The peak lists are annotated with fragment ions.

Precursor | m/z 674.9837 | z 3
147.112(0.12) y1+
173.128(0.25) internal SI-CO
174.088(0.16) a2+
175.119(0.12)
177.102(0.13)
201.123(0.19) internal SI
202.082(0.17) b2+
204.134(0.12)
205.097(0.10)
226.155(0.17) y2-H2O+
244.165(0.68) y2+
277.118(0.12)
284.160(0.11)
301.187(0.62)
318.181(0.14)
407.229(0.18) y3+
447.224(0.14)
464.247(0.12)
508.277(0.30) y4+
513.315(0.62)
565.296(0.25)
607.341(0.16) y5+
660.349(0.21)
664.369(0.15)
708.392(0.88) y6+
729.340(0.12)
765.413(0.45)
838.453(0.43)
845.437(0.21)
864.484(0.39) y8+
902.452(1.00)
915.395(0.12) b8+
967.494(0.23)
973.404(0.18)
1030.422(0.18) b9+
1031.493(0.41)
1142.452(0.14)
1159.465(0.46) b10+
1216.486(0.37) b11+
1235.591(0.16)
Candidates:
#1 NSIGHGYE(cam)DEGVTVTYPK - about even, 55%
#2 NSIGH(cam)GYEDEGVTVTYPK - less likely, 10%
#3 another sequence or form - less likely, 35%
The fragments leave the site open.

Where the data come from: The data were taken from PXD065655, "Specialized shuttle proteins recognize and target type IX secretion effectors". Sample species: Flavobacterium johnsoniae. Recorded for this sample: strain: CJ1827 (streptomycin-resistant derivative of ATCC 17061); material: cell lysate; medium: Casitone Yeast Extract (CYE); extract: anti-GFP co-immunoprecipitation after DSSO cross-linking. Proteins were digested with trypsin. Run on Q Exactive Plus. Fragment peaks have been charge-reduced to 1+ wherever their charge could be determined.